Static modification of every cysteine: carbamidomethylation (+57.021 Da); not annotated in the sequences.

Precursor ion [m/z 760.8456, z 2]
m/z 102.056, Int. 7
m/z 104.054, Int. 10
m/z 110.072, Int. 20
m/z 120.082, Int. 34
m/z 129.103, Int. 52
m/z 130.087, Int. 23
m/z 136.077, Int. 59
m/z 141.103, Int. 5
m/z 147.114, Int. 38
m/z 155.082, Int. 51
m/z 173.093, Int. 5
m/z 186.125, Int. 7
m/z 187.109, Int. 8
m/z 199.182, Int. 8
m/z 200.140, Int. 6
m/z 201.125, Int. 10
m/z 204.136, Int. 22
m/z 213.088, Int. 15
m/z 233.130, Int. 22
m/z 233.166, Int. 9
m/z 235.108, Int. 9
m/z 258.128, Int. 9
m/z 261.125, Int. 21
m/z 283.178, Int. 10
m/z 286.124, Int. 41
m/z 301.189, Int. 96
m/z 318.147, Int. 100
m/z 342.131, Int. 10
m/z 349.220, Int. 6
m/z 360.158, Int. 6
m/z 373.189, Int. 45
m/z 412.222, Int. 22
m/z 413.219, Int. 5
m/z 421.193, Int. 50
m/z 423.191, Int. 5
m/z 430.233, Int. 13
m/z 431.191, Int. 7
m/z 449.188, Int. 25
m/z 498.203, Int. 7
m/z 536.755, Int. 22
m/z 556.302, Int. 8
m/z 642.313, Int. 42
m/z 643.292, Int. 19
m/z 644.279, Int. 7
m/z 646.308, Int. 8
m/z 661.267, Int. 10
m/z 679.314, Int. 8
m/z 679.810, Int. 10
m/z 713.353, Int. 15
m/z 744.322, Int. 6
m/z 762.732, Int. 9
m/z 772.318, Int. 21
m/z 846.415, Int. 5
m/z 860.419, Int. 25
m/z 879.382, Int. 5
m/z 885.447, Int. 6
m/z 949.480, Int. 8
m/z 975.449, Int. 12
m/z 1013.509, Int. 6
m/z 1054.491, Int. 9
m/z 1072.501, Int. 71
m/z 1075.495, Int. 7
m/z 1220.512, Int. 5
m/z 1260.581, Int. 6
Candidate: YPGMPN(+0.98)FAPDEPGK
Est. probability: 99%
Elemental formula: C69H97N15O22S | Calculated mass: 1519.6653 Da | Precursor mass error: +7.4 ppm | Explained intensity: 79% | Bonds covered: 12 of 13 | Source protein: Serum paraoxonase/lactonase 3 (PON3, Q15166) | Position in protein: 71-84 | Observed mass: 1519.677 Da | Stretches of unproven order: P9-D10
Interpreted peaks: 102.056 [imm(E)], 104.054 [imm(M)], 120.082 [imm(F)], 129.103 [y1-H2O], 130.087 [y1-NH3], 136.077 [imm(Y)], 147.114 [y1], 155.082 [int. PG], 186.125 [y2-H2O], 187.109 [y2-NH3], 204.136 [y2], 213.088 [int. PN(+0.98)], 233.130 [a2], 261.125 [b2], 283.178 [y3-H2O], 286.124 [int. PGM], 301.189 [y3], 318.147 [b3], 342.131 [int. PDE], 360.158 [int. PN(+0.98)F], 412.222 [y4-H2O], 421.193 [a4], 430.233 [y4], 449.188 [b4], 498.203 [int. PGMPN(+0.98)], 536.755 [y10(2+)], 642.313 [y6], 661.267 [b6], 679.314 [y13(2+)], 679.810 [y13(2+) iso1], 713.353 [y7], 860.419 [y8], 879.382 [b8], 975.449 [y9], 1054.491 [y10-H2O], 1072.501 [y10], 1220.512 [b11]

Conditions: Source organism: Homo sapiens. Sample details: method: Q Exactive, LC-MS/MS. Digested with trypsin. Fragmentation by HCD.